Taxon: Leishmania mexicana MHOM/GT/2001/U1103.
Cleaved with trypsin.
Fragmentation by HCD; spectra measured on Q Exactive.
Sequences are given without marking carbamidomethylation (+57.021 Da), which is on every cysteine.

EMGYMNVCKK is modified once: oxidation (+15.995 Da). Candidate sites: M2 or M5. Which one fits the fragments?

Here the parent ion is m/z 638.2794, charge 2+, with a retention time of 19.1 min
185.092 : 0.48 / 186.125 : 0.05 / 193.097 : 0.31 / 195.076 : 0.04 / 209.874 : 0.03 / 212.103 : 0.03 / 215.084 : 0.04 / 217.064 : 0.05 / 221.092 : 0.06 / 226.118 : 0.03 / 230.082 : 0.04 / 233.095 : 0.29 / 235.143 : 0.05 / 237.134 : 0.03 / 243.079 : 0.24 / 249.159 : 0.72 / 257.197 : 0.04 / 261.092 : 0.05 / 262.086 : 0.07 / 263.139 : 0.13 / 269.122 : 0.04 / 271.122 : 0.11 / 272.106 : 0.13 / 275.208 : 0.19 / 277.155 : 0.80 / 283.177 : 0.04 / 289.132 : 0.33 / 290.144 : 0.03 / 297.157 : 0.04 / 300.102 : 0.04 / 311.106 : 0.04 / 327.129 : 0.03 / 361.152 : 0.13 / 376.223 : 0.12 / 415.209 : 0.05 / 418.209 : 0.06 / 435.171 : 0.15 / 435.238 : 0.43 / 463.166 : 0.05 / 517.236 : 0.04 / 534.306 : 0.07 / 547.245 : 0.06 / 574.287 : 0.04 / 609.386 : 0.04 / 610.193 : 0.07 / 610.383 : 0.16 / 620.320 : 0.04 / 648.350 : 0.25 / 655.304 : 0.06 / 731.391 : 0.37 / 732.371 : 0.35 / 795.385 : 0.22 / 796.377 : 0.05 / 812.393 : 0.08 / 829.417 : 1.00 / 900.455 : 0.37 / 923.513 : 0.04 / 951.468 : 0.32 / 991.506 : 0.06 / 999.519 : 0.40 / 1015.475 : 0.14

b2 at 261.092, y6 at 795.385 and y8 at 1015.475 will fit M5 but will not fit M2. Localized to M5: EMGYM[Oxidation]NVCKK.

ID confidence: confident, 99%
Peak identities: y3 (435.238), y6-CH4SO (731.391), y8-CH4SO (951.468), a2 (233.095), y5 (648.350), b2-H2O (243.079), y6 (795.385), y2 (275.208), y8 (1015.475), int(M[Oxidation]NV) (361.152), y4 (534.306), y3-NH3 (418.209), b4-H2O (463.166), b2 (261.092), b3-H2O (300.102), y2-H2O (257.197)